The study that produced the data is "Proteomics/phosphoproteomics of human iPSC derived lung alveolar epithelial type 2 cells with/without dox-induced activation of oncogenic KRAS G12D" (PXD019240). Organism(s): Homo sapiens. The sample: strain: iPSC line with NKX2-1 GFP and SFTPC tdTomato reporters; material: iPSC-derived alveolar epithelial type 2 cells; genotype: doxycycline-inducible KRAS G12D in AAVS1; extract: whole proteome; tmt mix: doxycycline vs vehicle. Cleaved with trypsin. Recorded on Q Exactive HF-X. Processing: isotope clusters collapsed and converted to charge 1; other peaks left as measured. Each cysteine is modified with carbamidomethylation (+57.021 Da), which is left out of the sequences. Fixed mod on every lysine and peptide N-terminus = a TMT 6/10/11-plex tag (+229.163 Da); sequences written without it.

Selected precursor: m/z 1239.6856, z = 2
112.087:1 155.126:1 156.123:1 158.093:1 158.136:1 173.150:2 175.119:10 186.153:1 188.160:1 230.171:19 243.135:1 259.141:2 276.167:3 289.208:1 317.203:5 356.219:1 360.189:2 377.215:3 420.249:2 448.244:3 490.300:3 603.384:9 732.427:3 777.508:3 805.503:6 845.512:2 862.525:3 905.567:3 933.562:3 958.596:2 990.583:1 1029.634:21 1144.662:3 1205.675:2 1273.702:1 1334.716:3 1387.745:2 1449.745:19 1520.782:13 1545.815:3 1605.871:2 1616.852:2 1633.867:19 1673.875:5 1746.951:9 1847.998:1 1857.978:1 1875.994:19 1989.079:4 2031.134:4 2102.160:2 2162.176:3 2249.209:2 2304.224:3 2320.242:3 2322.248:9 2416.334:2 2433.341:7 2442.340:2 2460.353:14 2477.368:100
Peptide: SMKGAGTNEDALIEILTTR (99%)
Monoisotopic mass: 2477.3565 Da
Bonds covered: 18 of 18
From protein: Annexin A3 (ANXA3, P12429)
Neutral mass: 2477.357 Da
Order not shown by the fragments: none
Peak labels:
112.087 1 immonium R-17
155.126 1 unassigned
156.123 1 unassigned
158.093 1 y(1)-17
158.136 1 unassigned
173.150 2 unassigned
175.119 10 y(1)
186.153 1 unassigned
188.160 1 unassigned
230.171 19 tag ion
243.135 1 int IE
259.141 2 y(2)-17
276.167 3 y(2)
289.208 1 a(1)
317.203 5 b(1)
356.219 1 int LIE
360.189 2 y(3)-17
377.215 3 y(3)
420.249 2 a(2)
448.244 3 b(2)
490.300 3 y(4)
603.384 9 y(5)
732.427 3 y(6)
777.508 3 a(3)
805.503 6 b(3)
845.512 2 y(7)
862.525 3 b(4)
905.567 3 a(5)
933.562 3 b(5)
958.596 2 y(8)
990.583 1 b(6)
1029.634 21 y(9)
1144.662 3 y(10)
1205.675 2 b(8)
1273.702 1 y(11)
1334.716 3 b(9)
1387.745 2 y(12)
1449.745 19 b(10)
1520.782 13 b(11)
1545.815 3 y(14)
1605.871 2 a(12)
1616.852 2 y(15)
1633.867 19 b(12)
1673.875 5 y(16)
1746.951 9 b(13)
1847.998 1 a(14)
1857.978 1 b(14)-18
1875.994 19 b(14)
1989.079 4 b(15)
2031.134 4 y(17)
2102.160 2 b(16)
2162.176 3 y(18)
2249.209 2 unassigned
2304.224 3 unassigned
2320.242 3 unassigned
2322.248 9 unassigned
2416.334 2 unassigned
2433.341 7 unassigned
2442.340 2 unassigned
2460.353 14 unassigned
2477.368 100 unassigned